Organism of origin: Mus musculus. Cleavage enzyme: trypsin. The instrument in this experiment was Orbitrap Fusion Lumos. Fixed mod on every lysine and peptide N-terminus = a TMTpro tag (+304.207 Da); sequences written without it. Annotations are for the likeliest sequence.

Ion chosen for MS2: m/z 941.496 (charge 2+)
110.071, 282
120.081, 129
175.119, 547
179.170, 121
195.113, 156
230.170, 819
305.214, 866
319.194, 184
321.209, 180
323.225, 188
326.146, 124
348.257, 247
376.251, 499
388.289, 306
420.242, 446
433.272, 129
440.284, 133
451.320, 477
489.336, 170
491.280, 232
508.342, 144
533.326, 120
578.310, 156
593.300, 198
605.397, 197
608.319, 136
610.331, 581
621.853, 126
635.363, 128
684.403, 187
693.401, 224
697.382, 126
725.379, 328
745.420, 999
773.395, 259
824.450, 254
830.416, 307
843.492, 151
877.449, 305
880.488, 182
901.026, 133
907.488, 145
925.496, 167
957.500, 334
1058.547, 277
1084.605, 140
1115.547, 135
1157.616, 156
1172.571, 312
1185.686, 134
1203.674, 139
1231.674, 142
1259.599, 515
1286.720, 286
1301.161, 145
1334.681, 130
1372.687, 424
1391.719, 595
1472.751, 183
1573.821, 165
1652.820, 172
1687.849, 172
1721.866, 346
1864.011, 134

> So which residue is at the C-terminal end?
Residue: arginine (R).

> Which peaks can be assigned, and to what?
y1 at 175.119; y6 at 745.420; y8 at 957.500; y9 at 1058.547; y10 at 1157.616; y12 at 1391.719; b1 at 376.251; b2 at 491.280; b3 at 578.310; b4 at 725.379; b5 at 824.450; b6 at 925.496; b6-H2O at 907.488; a1 at 348.257; a4 at 697.382; immonium F at 120.081; cleaved tag at 305.214

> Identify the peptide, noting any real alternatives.
ADSFVTPDITLNER (99%)